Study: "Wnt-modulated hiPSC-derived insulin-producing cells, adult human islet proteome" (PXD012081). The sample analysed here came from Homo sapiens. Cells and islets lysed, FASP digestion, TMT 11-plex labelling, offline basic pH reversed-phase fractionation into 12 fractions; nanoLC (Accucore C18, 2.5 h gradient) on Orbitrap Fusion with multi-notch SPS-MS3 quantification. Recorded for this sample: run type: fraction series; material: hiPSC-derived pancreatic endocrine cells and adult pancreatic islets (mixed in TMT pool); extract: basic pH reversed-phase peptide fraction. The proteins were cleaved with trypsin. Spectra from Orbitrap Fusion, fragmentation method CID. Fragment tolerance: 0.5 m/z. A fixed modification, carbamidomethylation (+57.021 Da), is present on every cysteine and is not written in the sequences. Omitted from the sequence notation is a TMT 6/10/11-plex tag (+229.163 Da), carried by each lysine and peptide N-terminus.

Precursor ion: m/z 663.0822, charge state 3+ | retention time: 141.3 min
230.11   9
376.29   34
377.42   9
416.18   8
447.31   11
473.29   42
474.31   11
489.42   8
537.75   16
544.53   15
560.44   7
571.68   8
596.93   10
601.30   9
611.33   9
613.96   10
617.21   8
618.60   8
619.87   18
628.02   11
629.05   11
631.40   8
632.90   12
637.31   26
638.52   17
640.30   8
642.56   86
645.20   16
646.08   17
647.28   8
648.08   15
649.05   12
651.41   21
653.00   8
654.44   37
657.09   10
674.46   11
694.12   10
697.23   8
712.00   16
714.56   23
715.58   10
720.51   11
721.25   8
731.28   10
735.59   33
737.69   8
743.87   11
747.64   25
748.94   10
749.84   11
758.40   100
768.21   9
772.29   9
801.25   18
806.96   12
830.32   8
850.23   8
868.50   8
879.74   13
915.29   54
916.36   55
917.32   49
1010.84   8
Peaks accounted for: 758.40 (b10^2+), 473.29 (y2), 376.29 (y1), 637.31 (y7^2+), 714.56 (b5), 544.53 (y6^2+), 474.31 (y2 13C), 694.12 (y8^2+), 715.58 (b5 13C), 377.42 (y1 13C), 601.30 (b4), 737.69 (y9^2+), 697.23 (b5-17), 416.18 (y3^2+)
Potential peptides: {"GVQSLWGSLKPK": 0.99}
PTMs: only the fixed ones
Elemental formula: C84[13C]12H158N19[15N]3O22
Error: +0.7 ppm
Bonds covered: 7 of 11
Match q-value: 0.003
Source protein: Amyloid beta precursor protein binding family B member 1 (APBB1, O00213)
Residues: 692-703
Precursor neutral mass: 1986.225 Da